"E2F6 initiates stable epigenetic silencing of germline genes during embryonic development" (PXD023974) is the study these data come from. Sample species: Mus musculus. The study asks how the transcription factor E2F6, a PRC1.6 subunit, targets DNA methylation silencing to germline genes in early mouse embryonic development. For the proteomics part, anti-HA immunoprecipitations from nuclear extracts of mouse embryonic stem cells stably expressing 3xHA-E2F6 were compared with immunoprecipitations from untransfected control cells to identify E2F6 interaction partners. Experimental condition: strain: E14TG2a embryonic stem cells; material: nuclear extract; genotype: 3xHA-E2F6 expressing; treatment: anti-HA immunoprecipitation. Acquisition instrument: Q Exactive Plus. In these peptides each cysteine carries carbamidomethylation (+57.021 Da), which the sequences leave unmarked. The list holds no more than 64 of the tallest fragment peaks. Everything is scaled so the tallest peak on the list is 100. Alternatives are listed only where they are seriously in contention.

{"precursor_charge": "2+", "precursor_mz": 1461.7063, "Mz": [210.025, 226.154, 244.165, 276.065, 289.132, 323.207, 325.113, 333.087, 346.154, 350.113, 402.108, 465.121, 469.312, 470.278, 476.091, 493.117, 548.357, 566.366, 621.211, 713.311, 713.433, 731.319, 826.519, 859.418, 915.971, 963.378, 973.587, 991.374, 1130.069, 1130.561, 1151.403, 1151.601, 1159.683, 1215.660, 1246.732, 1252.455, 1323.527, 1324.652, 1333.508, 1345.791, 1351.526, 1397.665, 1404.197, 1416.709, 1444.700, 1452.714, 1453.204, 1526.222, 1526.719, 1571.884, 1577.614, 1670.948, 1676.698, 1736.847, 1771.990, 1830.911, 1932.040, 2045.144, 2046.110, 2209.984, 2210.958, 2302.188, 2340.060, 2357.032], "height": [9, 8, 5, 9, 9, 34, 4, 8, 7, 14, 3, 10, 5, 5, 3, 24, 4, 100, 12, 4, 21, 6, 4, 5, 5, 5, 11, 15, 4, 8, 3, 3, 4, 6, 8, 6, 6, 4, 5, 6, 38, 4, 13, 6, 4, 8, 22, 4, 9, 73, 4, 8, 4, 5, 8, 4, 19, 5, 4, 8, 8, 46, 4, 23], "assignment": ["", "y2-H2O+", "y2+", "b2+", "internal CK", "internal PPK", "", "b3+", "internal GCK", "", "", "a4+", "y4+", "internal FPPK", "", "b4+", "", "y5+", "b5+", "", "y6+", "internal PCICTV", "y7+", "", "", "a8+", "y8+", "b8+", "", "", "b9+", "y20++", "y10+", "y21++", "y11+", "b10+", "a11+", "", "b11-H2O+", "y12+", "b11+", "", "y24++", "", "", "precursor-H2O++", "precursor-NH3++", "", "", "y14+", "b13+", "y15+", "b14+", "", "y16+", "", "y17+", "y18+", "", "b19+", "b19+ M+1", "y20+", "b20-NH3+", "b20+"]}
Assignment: DCGCKPCICTVPEVSSVFIFPPKPK - 0.99
PTMs: only the fixed ones
Calculated mass: 2921.3948 Da
Matched intensity: 86%
Cleavages seen: 19 of 24
Source protein: Ig gamma-1 chain C region, membrane-bound form (Ighg1, P01869)
Protein's organism: Mus musculus
Observed mass: 2921.398 Da